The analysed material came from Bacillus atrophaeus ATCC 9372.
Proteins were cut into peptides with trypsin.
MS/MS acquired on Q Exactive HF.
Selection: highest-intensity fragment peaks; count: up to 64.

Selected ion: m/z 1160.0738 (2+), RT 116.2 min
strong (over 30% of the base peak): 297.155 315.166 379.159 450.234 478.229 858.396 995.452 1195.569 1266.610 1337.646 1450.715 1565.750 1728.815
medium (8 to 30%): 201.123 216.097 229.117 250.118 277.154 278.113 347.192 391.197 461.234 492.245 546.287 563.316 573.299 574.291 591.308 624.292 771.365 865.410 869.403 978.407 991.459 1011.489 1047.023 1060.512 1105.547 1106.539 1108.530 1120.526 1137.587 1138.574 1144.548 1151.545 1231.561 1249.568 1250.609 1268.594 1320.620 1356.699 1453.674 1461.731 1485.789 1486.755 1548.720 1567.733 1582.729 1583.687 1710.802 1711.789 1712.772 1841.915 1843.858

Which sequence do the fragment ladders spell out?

The precursor at m/z 1160.0738 with charge 2+ has a neutral mass of 2318.133 Da.

y series, reading in from the C-terminus, initial value water plus a proton (19.018):
y ion 347.192: +328.174 = an unresolved gap
y ion 461.234: +114.042 = N
y ion 624.292: +163.058 = Y
y ion 771.365: +147.073 = F
y ion 858.396: +87.031 = S
y ion 995.452: +137.056 = H
y ion 1108.530: +113.078 = L/I
y ion 1195.569: +87.039 = S
y ion 1266.610: +71.041 = A
y ion 1337.646: +71.036 = A
y ion 1450.715: +113.069 = L/I
y ion 1565.750: +115.035 = D
y ion 1728.815: +163.065 = Y
y ion 1841.915: +113.100 = L/I
Final y -> MH+: 477.23 = an unresolved gap

The b series is read from the N-terminus and starts from a proton (1.007):
b2 201.123: +200.116 = perhaps L/I + S, or T + V (order unknown)
b3 315.166: +114.043 = N
b4 478.229: +163.063 = Y
b5 591.308: +113.079 = L/I
b7 869.403: +278.095 = perhaps D + Y, or F + M, or M + M(+15.99) (order unknown)
b ion 1461.731: +592.328 = an unresolved gap

Putting the steps together: <200.116>NYLYDLAASLHSFYN<328.174>. This is not a full sequence. I and L are not distinguished.

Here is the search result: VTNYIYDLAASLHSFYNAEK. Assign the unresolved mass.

VT weighs 200.116, for the gap of 200.116.
AEK weighs 328.175, for the gap of 328.174.
The whole peptide comes to 2318.122 Da, against 2318.133 measured.

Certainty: 0.99
Peak labels: y3+ (347.192), y4+ (461.234), y5+ (624.292), y6+ (771.365), y7+ (858.396), y8+ (995.452), y9+ (1108.530), y10+ (1195.569), y11+ (1266.610), y12+ (1337.646), y13+ (1450.715), y14+ (1565.750), y15+ (1728.815), y16+ (1841.915), b2+ (201.123), b3+ (315.166), b4+ (478.229), b5+ (591.308), b7+ (869.403), b13+ (1461.731), y11-NH3+ (1249.568), y12-NH3+ (1320.620), y14-NH3+ (1548.720), y15-H2O+ (1710.802), y15-NH3+ (1711.789), b3-H2O+ (297.155), b5-H2O+ (573.299), b5-NH3+ (574.291), b10-H2O+ (1106.539), a4+ (450.234), a5+ (563.316), precursor-NH3++ (1151.545), int TN (216.097), int DL (229.117), int NY-CO (250.118), int YI (277.154), int NY (278.113), int TNY (379.159), int NYI (391.197), int TNYI (492.245)